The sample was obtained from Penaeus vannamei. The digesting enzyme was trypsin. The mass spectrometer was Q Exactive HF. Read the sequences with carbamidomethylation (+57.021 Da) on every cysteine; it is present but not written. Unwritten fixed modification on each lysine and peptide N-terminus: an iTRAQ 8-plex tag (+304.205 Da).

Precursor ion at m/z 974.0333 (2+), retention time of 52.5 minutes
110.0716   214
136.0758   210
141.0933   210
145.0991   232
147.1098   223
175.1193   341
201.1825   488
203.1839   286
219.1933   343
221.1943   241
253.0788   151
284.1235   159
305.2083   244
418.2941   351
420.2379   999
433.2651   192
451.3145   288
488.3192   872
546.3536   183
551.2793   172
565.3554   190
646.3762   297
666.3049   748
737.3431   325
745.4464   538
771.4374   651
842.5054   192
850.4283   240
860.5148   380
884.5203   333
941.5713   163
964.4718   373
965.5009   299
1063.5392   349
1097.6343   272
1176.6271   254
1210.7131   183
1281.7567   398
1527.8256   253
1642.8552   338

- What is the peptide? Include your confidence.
  DMDALNVLPADIVTR
Probability correct: 0.99
Competing matches: none found

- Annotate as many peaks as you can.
  y1: 175.1193
int(PAD): 284.1235
b1: 420.2379
y4: 488.3192
b2: 551.2793
b3: 666.3049
b4: 737.3431
y7: 771.4374
b5: 850.4283
y8: 884.5203
b6: 964.4718
b7: 1063.5392
y10: 1097.6343
b8: 1176.6271
y11: 1210.7131
y12: 1281.7567
y14: 1527.8256